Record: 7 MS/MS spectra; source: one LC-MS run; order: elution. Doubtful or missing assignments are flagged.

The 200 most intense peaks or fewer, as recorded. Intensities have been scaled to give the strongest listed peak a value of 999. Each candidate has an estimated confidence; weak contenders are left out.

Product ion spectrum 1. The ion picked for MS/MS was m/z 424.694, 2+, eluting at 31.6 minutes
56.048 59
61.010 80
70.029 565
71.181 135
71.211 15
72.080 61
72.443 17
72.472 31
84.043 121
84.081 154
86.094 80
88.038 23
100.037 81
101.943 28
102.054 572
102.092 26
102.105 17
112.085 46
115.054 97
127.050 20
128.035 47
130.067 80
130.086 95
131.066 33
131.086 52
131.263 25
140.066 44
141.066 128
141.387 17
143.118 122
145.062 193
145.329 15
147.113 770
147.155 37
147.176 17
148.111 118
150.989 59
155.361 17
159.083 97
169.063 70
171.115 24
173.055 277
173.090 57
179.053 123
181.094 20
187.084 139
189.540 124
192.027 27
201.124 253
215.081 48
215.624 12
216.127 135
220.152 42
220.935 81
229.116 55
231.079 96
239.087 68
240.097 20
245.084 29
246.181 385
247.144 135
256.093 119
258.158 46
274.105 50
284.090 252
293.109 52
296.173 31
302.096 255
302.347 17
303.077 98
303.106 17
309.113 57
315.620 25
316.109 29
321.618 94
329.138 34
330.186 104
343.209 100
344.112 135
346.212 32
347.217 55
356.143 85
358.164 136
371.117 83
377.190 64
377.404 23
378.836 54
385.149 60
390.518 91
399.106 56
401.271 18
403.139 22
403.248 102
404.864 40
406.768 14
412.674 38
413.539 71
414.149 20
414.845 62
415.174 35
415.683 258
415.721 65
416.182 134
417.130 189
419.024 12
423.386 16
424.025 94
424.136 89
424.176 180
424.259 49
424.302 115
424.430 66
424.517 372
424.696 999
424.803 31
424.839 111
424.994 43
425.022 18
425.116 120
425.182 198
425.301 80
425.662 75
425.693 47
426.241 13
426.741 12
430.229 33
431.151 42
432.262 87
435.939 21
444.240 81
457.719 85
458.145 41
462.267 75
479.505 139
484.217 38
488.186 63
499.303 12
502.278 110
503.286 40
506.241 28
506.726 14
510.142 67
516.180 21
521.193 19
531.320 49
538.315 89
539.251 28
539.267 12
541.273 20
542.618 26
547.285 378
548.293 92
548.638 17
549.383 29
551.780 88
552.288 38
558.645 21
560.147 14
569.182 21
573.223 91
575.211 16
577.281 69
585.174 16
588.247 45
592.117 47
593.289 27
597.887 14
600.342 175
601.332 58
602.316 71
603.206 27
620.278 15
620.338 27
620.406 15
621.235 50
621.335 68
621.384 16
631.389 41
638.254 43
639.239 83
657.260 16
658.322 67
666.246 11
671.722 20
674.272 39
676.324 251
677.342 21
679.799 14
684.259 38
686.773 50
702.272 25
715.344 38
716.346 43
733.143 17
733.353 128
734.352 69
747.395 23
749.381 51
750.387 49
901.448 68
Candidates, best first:
1. N[Deamidated]GEDWVK (confidence 0.99)
Share of listed intensity explained: 31%
Ions assigned:
| m/z | ion |
|---|---|
| 72.080 | imm V |
| 84.043 | imm E-18 |
| 84.081 | imm K-17 |
| 88.038 | a1 |
| 102.054 | imm E |
| 130.086 | y1-17 |
| 145.062 | a2 |
| 147.113 | y1 |
| 173.055 | b2 |
| 246.181 | y2 |
| 274.105 | a3 |
| 284.090 | b3-18 |
| 302.096 | b3 |
| 399.106 | b4-18 |
| 415.683 | precursor-18^2 |
| 416.182 | precursor-18^2 13C |
| 417.130 | b4 |
| 432.262 | y3 |
| 547.285 | y4 |
| 548.293 | y4 13C |
| 575.211 | a5 |
| 603.206 | b5 |
| 658.322 | y5-18 |
| 674.272 | a6 |
| 676.324 | y5 |
| 684.259 | b6-18 |
| 702.272 | b6 |
| 715.344 | y6-18 |
| 733.353 | y6 |
| 734.352 | y6 13C |

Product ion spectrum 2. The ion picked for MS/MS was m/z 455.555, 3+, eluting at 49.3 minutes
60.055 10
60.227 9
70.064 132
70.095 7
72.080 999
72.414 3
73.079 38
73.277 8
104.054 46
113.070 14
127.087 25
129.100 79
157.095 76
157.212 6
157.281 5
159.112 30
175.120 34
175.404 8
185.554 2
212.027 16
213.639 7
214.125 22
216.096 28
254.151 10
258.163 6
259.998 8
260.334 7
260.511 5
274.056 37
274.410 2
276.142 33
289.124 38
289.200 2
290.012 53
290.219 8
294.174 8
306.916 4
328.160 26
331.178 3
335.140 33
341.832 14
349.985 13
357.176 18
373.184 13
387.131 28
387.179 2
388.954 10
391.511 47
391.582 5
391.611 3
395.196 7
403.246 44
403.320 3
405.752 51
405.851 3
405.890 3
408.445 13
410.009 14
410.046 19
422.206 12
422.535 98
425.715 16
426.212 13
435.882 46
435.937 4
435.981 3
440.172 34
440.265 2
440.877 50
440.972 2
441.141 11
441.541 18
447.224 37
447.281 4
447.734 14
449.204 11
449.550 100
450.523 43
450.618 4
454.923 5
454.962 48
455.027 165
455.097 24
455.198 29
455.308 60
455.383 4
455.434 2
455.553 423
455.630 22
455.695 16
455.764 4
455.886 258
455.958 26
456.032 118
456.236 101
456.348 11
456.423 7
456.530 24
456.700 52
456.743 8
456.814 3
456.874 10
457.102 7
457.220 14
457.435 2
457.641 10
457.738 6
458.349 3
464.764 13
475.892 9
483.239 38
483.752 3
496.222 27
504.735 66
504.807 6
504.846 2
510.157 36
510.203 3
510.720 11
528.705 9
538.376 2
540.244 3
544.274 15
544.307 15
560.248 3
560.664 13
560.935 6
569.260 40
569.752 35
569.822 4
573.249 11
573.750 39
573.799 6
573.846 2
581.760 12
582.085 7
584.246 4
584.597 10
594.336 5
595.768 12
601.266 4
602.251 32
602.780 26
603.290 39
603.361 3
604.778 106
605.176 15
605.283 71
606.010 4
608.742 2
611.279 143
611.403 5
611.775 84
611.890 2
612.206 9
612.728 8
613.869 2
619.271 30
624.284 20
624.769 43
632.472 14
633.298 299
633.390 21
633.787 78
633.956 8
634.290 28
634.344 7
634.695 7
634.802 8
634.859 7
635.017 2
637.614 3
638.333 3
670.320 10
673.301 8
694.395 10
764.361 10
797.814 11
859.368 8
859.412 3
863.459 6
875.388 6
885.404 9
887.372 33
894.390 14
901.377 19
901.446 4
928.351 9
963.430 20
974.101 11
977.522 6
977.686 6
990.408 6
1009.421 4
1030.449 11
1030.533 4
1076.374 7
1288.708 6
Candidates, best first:
1. VGAEDLVVGPNTR plus a calcium ion in place of two protons (+37.947 Da), site not determined (confidence 0.85)
Ions assigned:
| m/z | ion |
|---|---|
| 70.064 | imm P |
| 72.080 | imm V |
| 129.100 | a2 |
| 157.095 | b2 |
| 175.120 | y1 |
| 216.096 | internal NT |
| 254.151 | internal VGP |
| 357.176 | b4 |
| 373.184 | y3-17 |
| 449.550 | precursor-18^3 |
| 455.553 | precursor^3 |
| 496.222 | y9-17^2 |
| 504.735 | y9^2 |
| 510.157 | b5 |
| 544.274 | y5 |
| 560.248 | y10-18^2 |
| 569.260 | y10^2 |
| 595.768 | y11-18^2 |
| 604.778 | y11^2 |
| 605.283 | y11^2 13C |
| 624.284 | y12-18^2 |
| 624.769 | y12-17^2 |
| 633.298 | y12^2 |

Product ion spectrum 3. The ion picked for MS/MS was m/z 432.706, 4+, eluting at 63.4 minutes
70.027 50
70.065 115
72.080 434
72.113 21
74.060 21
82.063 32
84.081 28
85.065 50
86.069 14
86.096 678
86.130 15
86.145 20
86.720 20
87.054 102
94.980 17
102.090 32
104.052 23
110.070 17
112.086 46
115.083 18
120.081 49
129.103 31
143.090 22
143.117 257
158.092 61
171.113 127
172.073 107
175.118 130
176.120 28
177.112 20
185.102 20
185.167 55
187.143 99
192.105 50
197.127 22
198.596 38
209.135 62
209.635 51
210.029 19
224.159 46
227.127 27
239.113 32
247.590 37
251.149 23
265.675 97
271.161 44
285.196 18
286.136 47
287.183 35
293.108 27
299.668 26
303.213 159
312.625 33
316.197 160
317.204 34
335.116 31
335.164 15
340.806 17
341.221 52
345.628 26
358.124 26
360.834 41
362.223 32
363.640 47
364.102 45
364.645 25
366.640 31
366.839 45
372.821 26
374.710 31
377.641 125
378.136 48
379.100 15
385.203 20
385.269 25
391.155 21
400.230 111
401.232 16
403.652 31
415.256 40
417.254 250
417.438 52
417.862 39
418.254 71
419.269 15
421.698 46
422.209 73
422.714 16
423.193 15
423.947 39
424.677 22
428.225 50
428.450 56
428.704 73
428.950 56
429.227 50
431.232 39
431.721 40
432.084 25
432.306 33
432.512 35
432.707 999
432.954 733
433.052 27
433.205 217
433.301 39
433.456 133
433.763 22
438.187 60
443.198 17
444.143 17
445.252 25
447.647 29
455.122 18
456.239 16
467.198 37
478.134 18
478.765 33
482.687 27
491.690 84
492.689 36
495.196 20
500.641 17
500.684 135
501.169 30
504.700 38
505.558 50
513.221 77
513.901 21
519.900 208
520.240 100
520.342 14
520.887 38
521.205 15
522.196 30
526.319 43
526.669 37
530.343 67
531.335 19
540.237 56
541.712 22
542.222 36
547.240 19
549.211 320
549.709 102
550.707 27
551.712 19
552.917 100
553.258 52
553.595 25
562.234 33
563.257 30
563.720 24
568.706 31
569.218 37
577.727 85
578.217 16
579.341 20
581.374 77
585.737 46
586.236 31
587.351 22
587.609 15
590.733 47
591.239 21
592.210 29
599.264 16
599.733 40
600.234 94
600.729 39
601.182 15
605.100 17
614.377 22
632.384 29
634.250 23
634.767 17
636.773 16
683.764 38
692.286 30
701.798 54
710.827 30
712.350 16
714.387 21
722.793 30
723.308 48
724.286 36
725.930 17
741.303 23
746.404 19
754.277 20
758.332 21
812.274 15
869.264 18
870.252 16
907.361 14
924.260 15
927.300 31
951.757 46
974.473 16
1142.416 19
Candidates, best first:
1. AVLGDMELDDTLNKR plus a calcium ion in place of two protons (+37.947 Da), site not determined (confidence 0.90)
Ions assigned:
| m/z | ion |
|---|---|
| 72.080 | imm V |
| 74.060 | imm T |
| 84.081 | imm K-17 |
| 86.096 | imm L/I |
| 87.054 | imm N |
| 104.052 | imm M |
| 112.086 | imm R-17 |
| 143.117 | a2 |
| 158.092 | y1-17 |
| 171.113 | b2 |
| 175.118 | y1 |
| 176.120 | y1 13C |
| 209.135 | y3^2 |
| 265.675 | y4^2 |
| 303.213 | y2 |
| 316.197 | y5^2 |
| 341.221 | b4 |
| 400.230 | y3-17 |
| 401.232 | y3-17 13C |
| 417.254 | y3 |
| 418.254 | y3 13C |
| 428.450 | precursor-17^4 |
| 428.704 | precursor-17^4 13C |
| 478.765 | y8-18^2 |
| 519.900 | y13^3 |
| 530.343 | y4 |
| 552.917 | y14^3 |
| 722.793 | y12^2 |
| 746.404 | y6 |
| 754.277 | b7 |

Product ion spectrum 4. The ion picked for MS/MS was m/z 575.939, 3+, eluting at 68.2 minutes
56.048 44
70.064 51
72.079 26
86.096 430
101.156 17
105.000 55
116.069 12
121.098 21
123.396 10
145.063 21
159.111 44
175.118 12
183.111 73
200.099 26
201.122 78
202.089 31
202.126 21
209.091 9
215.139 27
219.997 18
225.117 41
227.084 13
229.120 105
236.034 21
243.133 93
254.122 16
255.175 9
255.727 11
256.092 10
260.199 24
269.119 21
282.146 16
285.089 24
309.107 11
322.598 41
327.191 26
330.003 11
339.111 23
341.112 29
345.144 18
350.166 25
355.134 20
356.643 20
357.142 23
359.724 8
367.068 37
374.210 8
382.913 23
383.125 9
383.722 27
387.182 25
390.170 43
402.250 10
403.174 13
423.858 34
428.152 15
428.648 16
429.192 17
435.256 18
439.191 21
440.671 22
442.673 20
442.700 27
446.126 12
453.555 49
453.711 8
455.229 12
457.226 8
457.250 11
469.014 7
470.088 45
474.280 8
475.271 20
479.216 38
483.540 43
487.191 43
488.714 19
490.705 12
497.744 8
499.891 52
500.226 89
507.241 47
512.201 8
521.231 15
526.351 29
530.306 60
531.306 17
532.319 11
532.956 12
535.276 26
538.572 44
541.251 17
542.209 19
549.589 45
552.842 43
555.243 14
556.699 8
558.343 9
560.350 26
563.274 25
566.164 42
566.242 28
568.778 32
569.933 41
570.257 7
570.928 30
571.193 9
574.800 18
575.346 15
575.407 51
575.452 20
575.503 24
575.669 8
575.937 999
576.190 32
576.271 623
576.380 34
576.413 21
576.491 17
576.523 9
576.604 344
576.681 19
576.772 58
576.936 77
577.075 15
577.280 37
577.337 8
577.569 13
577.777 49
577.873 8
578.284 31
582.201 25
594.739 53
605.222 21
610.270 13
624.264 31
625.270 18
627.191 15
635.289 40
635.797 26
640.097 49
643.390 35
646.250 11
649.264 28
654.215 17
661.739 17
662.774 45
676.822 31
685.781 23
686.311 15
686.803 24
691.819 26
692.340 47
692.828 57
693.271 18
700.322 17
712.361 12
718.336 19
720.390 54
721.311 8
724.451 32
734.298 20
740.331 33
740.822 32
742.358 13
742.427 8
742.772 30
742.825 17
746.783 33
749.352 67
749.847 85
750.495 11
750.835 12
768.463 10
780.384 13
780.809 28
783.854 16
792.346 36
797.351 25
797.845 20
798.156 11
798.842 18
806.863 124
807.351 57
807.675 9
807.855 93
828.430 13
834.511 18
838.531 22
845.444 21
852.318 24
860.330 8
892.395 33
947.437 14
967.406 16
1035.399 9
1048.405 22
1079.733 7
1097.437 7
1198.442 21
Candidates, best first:
1. LDDLDLSASDLQVQR plus a calcium ion in place of two protons (+37.947 Da), site not determined (confidence 0.40)
Ions assigned:
| m/z | ion |
|---|---|
| 72.079 | imm V |
| 86.096 | imm L/I |
| 175.118 | y1 |
| 201.122 | a2 |
| 202.126 | a2 13C |
| 229.120 | b2 |
| 402.250 | y3 |
| 457.226 | b4 |
| 530.306 | y4 |
| 531.306 | y4 13C |
| 569.933 | precursor-18^3 |
| 570.257 | precursor-17^3 |
| 575.937 | precursor^3 |
| 576.271 | precursor^3 13C |
| 635.289 | y11^2 |
| 635.797 | y11^2 13C |
| 643.390 | y5 |
| 749.352 | y13^2 |
| 749.847 | y13^2 13C |
| 806.863 | y14^2 |
| 828.430 | y7-17 |
| 845.444 | y7 |

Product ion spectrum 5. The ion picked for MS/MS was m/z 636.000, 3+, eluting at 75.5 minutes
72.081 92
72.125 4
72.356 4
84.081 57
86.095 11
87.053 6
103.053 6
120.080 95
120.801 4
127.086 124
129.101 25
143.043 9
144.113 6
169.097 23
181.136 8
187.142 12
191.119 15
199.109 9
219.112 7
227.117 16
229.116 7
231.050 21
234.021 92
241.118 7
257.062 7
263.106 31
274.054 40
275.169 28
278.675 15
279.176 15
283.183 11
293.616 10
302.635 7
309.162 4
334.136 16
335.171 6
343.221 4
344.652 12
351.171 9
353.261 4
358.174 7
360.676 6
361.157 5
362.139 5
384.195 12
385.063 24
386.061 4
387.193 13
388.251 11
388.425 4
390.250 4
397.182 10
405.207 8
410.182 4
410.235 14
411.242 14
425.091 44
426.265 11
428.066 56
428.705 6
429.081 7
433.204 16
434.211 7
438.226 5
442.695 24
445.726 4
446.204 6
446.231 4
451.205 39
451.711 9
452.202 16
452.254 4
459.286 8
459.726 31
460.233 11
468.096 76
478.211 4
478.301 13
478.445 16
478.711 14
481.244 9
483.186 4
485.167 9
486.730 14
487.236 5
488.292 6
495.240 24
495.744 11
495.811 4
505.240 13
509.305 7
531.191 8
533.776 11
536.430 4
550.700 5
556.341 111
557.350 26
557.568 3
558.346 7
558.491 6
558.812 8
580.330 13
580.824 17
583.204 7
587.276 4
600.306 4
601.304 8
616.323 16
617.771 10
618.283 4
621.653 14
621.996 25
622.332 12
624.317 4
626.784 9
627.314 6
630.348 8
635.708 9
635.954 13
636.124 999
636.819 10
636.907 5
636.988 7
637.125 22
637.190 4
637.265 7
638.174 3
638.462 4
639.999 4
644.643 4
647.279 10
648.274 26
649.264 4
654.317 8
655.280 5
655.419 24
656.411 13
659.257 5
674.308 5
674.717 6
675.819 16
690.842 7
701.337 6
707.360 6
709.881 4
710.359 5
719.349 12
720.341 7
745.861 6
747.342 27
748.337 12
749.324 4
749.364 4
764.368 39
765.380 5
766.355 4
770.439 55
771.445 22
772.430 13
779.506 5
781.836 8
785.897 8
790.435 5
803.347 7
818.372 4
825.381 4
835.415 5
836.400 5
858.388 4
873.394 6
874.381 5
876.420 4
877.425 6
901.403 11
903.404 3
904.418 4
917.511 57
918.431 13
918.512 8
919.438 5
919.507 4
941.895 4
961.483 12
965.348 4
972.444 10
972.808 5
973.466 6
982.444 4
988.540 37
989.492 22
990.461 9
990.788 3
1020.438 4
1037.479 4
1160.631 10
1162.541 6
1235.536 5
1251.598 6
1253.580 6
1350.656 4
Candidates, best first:
1. NDRDFVK[Carbamyl]AFDVPAIQK (confidence 0.90)
Share of listed intensity explained: 29%
Ions assigned:
| m/z | ion |
|---|---|
| 72.081 | imm V |
| 84.081 | imm K-17 |
| 86.095 | imm L/I |
| 87.053 | a1 |
| 120.080 | imm F |
| 129.101 | y1-18 |
| 275.169 | y2 |
| 278.675 | y5^2 |
| 334.136 | internal AFD |
| 358.174 | a3 |
| 388.251 | y3 |
| 410.235 | internal PAIQ |
| 433.204 | internal AFDV |
| 434.211 | internal AFDV 13C |
| 451.205 | b7-17^2 |
| 451.711 | b7-17^2 13C |
| 459.286 | y4 |
| 459.726 | b7^2 |
| 483.186 | b4-18 |
| 486.730 | b8-17^2 |
| 487.236 | b8-17^2 13C |
| 495.240 | b8^2 |
| 495.744 | b8^2 13C |
| 505.240 | internal K[Carbamyl]AFD |
| 556.341 | y5 |
| 557.350 | y5 13C |
| 580.330 | y10^2 |
| 617.771 | b10-17^2 |
| 648.274 | b5 |
| 655.419 | y6 |
| 675.819 | b11^2 |
| 747.342 | b6 |
| 770.439 | y7 |
| 771.445 | y7 13C |
| 901.403 | b7-17 |
| 917.511 | y8 |
| 918.431 | b7 |
| 918.512 | y8 13C |
| 919.438 | b7 13C |
| 919.507 | y8 13C2 |
| 961.483 | a8 |
| 972.444 | b8-17 |
| 988.540 | y9 |
| 989.492 | b8 |
| 1350.656 | b11 |

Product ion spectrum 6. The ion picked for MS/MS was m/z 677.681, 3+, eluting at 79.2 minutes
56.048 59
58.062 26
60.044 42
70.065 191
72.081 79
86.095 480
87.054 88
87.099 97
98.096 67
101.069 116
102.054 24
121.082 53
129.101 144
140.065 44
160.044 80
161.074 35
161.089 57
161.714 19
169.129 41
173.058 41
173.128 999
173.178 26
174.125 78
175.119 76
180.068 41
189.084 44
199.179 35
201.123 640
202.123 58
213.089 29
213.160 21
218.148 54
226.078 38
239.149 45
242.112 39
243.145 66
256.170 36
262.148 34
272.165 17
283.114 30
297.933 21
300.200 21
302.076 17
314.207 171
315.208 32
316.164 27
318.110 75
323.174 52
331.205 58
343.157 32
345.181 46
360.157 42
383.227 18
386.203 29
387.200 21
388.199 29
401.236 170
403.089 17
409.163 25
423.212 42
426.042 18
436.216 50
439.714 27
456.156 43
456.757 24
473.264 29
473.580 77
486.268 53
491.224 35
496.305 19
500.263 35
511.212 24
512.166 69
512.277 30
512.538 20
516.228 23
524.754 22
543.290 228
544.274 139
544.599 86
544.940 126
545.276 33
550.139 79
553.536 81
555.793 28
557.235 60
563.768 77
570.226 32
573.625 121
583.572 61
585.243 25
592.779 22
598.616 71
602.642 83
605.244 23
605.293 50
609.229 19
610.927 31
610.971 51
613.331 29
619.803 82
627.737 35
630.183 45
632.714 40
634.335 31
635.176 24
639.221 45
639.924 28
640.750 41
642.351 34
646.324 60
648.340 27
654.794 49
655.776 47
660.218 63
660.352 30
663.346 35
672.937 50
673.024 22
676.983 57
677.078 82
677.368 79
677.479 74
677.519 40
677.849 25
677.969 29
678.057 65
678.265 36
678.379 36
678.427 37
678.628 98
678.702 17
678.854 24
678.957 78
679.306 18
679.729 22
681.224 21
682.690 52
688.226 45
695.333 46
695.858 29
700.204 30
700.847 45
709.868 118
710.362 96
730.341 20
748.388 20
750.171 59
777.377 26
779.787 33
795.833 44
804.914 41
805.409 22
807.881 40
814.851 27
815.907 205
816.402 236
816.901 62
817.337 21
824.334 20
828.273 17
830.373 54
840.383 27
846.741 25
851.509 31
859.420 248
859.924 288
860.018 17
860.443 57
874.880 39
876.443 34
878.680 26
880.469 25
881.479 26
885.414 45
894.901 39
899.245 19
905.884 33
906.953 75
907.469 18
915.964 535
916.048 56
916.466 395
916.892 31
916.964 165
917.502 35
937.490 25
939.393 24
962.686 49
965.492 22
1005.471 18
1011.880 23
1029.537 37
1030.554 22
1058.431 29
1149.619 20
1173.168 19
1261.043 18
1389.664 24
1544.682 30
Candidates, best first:
1. TVISPDPTLSLNEVGVPDR, carrying a sodium ion in place of a proton (+21.982 Da) at an undetermined site (confidence 0.30)
Ions assigned:
| m/z | ion |
|---|---|
| 60.044 | imm S |
| 70.065 | imm P |
| 72.081 | imm V |
| 86.095 | imm L/I |
| 87.099 | imm L/I 13C |
| 102.054 | imm E |
| 173.128 | a2 |
| 175.119 | y1 |
| 201.123 | b2 |
| 213.160 | internal VI |
| 314.207 | b3 |
| 315.208 | b3 13C |
| 383.227 | b4-18 |
| 386.203 | y7^2 |
| 387.200 | y3 |
| 401.236 | b4 |
| 486.268 | y4 |
| 543.290 | y5 |
| 642.351 | y6 |
| 815.907 | y15^2 |
| 816.402 | y15^2 13C |
| 816.901 | y15^2 13C2 |
| 859.420 | y16^2 |
| 859.924 | y16^2 13C |
| 906.953 | y17-18^2 |
| 915.964 | y17^2 |
| 916.466 | y17^2 13C |
| 916.964 | y17^2 13C2 |
| 965.492 | y18^2 |

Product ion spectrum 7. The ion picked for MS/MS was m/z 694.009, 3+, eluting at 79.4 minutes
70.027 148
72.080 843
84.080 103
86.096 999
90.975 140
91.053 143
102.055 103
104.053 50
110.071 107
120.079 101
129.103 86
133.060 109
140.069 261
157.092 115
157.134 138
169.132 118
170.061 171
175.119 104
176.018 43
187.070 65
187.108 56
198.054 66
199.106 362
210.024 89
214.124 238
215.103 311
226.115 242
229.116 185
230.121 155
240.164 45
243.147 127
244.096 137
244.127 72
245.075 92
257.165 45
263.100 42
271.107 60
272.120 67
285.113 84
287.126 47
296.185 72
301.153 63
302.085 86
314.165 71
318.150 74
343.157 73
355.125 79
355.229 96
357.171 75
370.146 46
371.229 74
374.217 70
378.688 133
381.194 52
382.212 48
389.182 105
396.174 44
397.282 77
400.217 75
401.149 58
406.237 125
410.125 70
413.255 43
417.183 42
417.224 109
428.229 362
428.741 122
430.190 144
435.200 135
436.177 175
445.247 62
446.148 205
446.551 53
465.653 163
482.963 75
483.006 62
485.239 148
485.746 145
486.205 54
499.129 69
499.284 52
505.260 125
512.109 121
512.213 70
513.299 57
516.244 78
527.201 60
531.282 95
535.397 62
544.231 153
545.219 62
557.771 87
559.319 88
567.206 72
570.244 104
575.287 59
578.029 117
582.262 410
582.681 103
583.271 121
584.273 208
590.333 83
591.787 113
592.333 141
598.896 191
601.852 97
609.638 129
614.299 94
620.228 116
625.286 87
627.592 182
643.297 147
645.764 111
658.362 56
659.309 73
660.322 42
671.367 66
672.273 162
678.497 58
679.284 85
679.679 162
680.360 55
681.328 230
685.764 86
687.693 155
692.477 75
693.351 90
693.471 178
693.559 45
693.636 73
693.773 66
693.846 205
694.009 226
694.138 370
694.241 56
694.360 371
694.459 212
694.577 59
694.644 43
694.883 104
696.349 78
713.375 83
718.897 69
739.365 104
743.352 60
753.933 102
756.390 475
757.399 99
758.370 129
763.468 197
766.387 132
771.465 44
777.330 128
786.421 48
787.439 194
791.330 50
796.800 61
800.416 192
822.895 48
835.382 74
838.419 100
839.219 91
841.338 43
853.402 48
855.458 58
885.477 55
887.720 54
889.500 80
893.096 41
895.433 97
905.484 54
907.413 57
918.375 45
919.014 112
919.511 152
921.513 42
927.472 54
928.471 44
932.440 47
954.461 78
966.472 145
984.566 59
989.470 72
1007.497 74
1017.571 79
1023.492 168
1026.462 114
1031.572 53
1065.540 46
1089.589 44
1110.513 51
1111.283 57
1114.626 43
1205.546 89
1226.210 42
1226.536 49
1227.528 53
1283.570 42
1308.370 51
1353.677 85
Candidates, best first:
1. EK[Carbamyl]VDQIVDSGADVVFC[Carbamidomethyl]QK (confidence 0.55)
2. [Carbamyl]-EKVDQIVDSGADVVFC[Carbamidomethyl]QK (confidence 0.30)
Same sequence; the site is what is uncertain.
Ions assigned, assuming the first:
| m/z | ion |
|---|---|
| 72.080 | imm V |
| 84.080 | imm K-17 |
| 86.096 | imm L/I |
| 102.055 | a1 |
| 120.079 | imm F |
| 129.103 | y1-18 |
| 301.153 | b2 |
| 343.157 | internal VDQ |
| 382.212 | b3-18 |
| 400.217 | b3 |
| 428.229 | b7^2 |
| 435.200 | y3 |
| 557.771 | b10^2 |
| 582.262 | y4 |
| 584.273 | b11-18^2 |
| 625.286 | b5-18 |
| 643.297 | b5 |
| 681.328 | y5 |
| 739.365 | b6-17 |
| 756.390 | b6 |
| 757.399 | b6 13C |
| 838.419 | b7-17 |
| 855.458 | b7 |
| 895.433 | y7 |
| 966.472 | y8 |
| 1023.492 | y9 |
| 1110.513 | y10 |
| 1283.570 | b12-17 |

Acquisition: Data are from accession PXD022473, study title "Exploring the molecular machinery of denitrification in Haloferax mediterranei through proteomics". The sample was taken from Haloferax mediterranei ATCC 33500. Recorded for this sample: strain: R-4 (ATCC 33500); material: membrane fraction (detergent micelles); genotype: wild type; treatment: anaerobic with 50 mM nitrate (denitrifying); time: 6 days anaerobic incubation; medium: 20% salt water with 0.5% yeast extract; extract: Triton X-100 solubilised membrane proteins; method: reversed-phase peptide LC, positive ESI QTOF, Auto MS/MS. The peptides come from proteins digested with trypsin. The technique used to fragment the peptides was CID.